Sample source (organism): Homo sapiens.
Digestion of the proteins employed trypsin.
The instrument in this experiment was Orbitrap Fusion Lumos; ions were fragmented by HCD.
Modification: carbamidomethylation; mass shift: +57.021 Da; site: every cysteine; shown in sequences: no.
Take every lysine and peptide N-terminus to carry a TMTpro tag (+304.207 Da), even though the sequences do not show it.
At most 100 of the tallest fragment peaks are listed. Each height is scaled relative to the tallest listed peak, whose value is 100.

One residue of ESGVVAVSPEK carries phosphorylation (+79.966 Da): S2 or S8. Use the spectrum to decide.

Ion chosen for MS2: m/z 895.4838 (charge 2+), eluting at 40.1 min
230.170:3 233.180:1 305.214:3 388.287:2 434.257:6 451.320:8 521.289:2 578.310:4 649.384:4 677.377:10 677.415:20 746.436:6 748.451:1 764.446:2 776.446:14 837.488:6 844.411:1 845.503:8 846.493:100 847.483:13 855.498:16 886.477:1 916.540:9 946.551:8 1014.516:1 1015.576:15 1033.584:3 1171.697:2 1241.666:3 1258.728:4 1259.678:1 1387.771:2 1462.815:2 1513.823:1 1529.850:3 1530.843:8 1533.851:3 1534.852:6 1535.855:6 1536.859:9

S8 accounts for b4 at 677.377, b5 at 776.446 and b6 at 847.483, which S2 cannot do. The modification is placed on S8, which gives ESGVVAVS[+79.9663]PEK.

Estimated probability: 0.99
Explained peaks: y1 451.320; y3 677.415; y4 844.411; y6 1014.516; b1 434.257; b2 521.289; b3 578.310; b4 677.377; b5 776.446; b6 847.483; b7 946.551; y4-H3PO4 746.436; y5-H3PO4 845.503; y6-H3PO4 916.540; y9-H3PO4 1171.697; y10-H3PO4 1258.728; b8-H3PO4 1015.576; b10-H3PO4 1241.666; a4 649.384; a5 748.451; prec-H3PO4²⁺ 846.493; prec-H2O²⁺ 886.477; intact tag 305.214